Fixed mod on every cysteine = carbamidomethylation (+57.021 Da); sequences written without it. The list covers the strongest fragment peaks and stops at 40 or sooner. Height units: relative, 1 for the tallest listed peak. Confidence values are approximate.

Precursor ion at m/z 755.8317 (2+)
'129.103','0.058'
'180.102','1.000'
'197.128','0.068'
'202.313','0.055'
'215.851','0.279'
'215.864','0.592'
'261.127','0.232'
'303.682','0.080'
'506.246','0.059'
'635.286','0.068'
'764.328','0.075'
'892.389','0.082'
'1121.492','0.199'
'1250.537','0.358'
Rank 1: LM(ox)ETQQEEETEK (almost certain)
Modifications: oxidation on M2 | Calculated monoisotopic mass: 1509.6505 Da | Intensity explained: 37% | Bonds covered: 6 of 11 | Taxon: Homo sapiens | Measured neutral mass: 1509.649 Da
Matched peaks:
'129.103','0.058' <y1-18>
'180.102','1.000' <unassigned>
'197.128','0.068' <b2-64>
'202.313','0.055' <unassigned>
'215.851','0.279' <unassigned>
'215.864','0.592' <unassigned>
'261.127','0.232' <b2>
'303.682','0.080' <unassigned>
'506.246','0.059' <y4>
'635.286','0.068' <y5>
'764.328','0.075' <y6>
'892.389','0.082' <y7>
'1121.492','0.199' <y9>
'1250.537','0.358' <y10>

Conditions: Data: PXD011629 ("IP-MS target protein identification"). Sample details: material: SDS-PAGE gel band of immunoprecipitate; treatment: immunoprecipitation with monoclonal antibody; extract: antibody pull-down, in-gel digest. The proteins had been digested by trypsin. Fragmentation = HCD.